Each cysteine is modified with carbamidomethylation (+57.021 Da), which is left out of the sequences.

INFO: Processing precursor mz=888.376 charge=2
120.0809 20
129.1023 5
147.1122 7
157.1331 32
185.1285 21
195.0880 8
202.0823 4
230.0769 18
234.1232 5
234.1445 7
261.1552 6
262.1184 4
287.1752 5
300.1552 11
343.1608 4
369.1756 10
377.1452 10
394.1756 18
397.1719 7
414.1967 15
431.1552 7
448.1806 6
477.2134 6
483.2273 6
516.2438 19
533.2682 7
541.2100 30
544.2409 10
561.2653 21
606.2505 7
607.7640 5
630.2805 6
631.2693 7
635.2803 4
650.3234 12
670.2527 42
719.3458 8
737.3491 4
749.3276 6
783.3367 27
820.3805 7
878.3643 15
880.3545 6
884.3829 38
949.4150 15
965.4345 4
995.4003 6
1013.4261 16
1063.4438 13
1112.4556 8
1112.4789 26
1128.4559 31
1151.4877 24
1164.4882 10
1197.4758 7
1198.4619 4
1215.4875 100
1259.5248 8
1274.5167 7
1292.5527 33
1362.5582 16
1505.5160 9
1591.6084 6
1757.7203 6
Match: ALDNFSDETLEM[+15.9949]CSK 99%
Modified residues: oxidation on M12
Elemental formula: C72H114N18O30S2
Monoisotopic mass: 1774.7390 Da
Share of listed intensity explained: 67%
Bonds covered: 13 of 14
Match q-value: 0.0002
Source protein: Male fertility factor kl5 (kl-5, Q5LJN5)
Residues: 4101-4115
Species: Drosophila melanogaster
Residues whose order the peaks leave open: A1-L2
Annotated peaks: 120.0809: immonium F, 129.1023: y1-18, 147.1122: y1, 157.1331: a2, 185.1285: b2, 202.0823: DN-28 internal, 230.0769: DN internal, 234.1232: NF-28 internal, 234.1445: y2, 262.1184: NF internal, 300.1552: b3, 343.1608: LDN internal, 377.1452: y3-17, 394.1756: y3, 397.1719: b4-17, 414.1967: b4, 477.2134: y4-64, 533.2682: a5, 541.2100: y4, 544.2409: b5-17, 561.2653: b5, 606.2505: y5-64, 631.2693: b6-17, 670.2527: y5, 783.3367: y6, 820.3805: y7-64, 884.3829: y7, 1013.4261: y8, 1128.4559: y9, 1151.4877: y10-64, 1197.4758: y10-18, 1198.4619: y10-17, 1215.4875: y10, 1362.5582: y11

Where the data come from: Species sampled: Drosophila melanogaster. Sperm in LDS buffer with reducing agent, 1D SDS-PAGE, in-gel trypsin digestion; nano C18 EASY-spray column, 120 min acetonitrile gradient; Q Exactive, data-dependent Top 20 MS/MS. Recorded for this sample: strain: w1118; material: sperm from seminal vesicles; time: 7 days old; medium: cornmeal medium. Peptides were generated by digestion with trypsin. Spectrometer: Q Exactive.